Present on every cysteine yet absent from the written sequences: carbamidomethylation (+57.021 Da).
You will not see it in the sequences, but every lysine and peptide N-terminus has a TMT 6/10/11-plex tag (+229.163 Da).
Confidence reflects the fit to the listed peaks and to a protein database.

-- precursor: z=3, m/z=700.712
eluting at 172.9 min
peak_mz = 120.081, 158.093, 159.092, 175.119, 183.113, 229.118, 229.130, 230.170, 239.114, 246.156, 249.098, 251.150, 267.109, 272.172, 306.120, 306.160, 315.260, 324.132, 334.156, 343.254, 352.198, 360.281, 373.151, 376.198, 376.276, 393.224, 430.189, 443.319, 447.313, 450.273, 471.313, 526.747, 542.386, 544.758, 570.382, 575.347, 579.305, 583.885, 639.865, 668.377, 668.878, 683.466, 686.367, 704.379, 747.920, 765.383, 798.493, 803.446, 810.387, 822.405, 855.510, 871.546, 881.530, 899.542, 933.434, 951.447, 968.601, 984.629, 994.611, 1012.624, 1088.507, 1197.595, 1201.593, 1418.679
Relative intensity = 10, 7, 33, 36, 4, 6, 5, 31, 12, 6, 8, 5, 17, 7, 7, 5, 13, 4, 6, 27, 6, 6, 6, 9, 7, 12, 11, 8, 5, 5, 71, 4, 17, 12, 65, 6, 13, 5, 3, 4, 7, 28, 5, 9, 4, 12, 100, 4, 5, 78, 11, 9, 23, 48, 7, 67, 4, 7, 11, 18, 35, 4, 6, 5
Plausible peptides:
#1 LQVLDTLHEGWWFAR 0.99
PTMs: only the fixed ones; Molecular formula: C97[13C]4H147N24[15N]O24; Matched intensity: 91%; Bond coverage: 14 of 14; Observed mass: 2099.114 Da; Residues whose order the peaks leave open: none
Assigned peaks: {"120.081": "immonium F", "158.093": "y1-NH3", "159.092": "immonium W", "175.119": "y1", "229.118": "internal-LD", "229.130": "y2-NH3", "230.170": "cleaved tag", "239.114": "internal-HE-CO", "246.156": "y2", "249.098": "internal-HE-H2O", "251.150": "internal-LH", "267.109": "internal-HE", "306.120": "internal-HEG-H2O", "306.160": "internal-WF-CO", "315.260": "a1", "324.132": "internal-HEG", "334.156": "internal-WF", "343.254": "b1", "352.198": "internal-TLH", "373.151": "internal-EGW", "376.198": "y3-NH3", "393.224": "y3", "430.189": "internal-GWW", "443.319": "a2", "471.313": "b2", "542.386": "a3", "544.758": "y8++", "570.382": "b3", "575.347": "b8++", "579.305": "y4", "639.865": "b9++", "668.377": "b10++", "668.878": "b10++ isotope", "683.466": "b4", "765.383": "y5", "798.493": "b5", "822.405": "y6", "871.546": "a6", "881.530": "b6-H2O", "899.542": "b6", "933.434": "y7-H2O", "951.447": "y7", "984.629": "a7", "994.611": "b7-H2O", "1012.624": "b7", "1088.507": "y8", "1201.593": "y9"}

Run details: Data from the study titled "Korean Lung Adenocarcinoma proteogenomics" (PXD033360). The sample was taken from Homo sapiens. Conditions of this sample: material: lung tissue; clinical group: never-smoker lung adenocarcinoma without EGFR or ALK alteration; extract: tryptic peptides, high-pH reversed-phase fraction, global proteome; fraction: 22. Protein digestion was performed with trypsin. Run on Q Exactive, fragmented with HCD.